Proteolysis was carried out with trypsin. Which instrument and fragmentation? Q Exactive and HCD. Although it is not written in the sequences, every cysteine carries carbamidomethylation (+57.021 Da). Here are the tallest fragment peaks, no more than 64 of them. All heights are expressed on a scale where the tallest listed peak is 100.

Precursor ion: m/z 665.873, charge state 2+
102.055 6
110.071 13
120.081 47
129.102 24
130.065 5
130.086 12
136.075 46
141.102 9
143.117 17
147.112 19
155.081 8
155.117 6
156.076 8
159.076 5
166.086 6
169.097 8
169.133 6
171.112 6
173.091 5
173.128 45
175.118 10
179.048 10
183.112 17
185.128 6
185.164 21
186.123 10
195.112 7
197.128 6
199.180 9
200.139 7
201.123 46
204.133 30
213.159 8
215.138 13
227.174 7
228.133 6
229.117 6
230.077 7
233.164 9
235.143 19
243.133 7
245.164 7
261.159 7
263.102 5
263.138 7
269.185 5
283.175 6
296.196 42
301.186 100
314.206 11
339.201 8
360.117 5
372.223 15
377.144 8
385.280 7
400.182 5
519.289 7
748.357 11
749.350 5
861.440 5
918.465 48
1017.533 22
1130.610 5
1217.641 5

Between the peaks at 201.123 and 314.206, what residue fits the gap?
Difference 113.083, in line with leucine or isoleucine (L/I) (residue mass 113.084).

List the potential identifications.
ISIVGLNDFAPGK (almost certain, 99%)

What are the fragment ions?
{"y3": 301.186, "y9": 918.465, "Imm-F": 120.081, "b2": 201.123, "a2": 173.128, "b3-H2O": 296.196, "y2": 204.133, "y1-H2O": 129.102, "y10": 1017.533, "internal IV-CO": 185.164, "y1": 147.112, "internal GL-CO": 143.117, "b2-H2O": 183.112, "y4": 372.223, "y1-NH3": 130.086, "b3": 314.206, "y7": 748.357, "y2-H2O": 186.123, "internal AP-CO": 141.102, "internal PG": 155.081, "internal NDF": 377.144, "internal AP": 169.097, "internal IV": 213.159, "y5": 519.289, "internal LN-CO": 200.139, "internal ND": 230.077, "y3-H2O": 283.175, "internal GL": 171.112, "internal LN": 228.133, "internal GLND": 400.182, "y8": 861.440, "y11": 1130.610, "y12": 1217.641, "internal DF": 263.102}

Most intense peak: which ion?
The ion y3 accounts for m/z 301.186: the last 3 residues (PGK), charge 1+.

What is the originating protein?
Aconitate hydratase, mitochondrial (bma-aco-2.5, A0A0J9Y9D6), residues 717 to 729 (not unique: other genes encoding it, 2).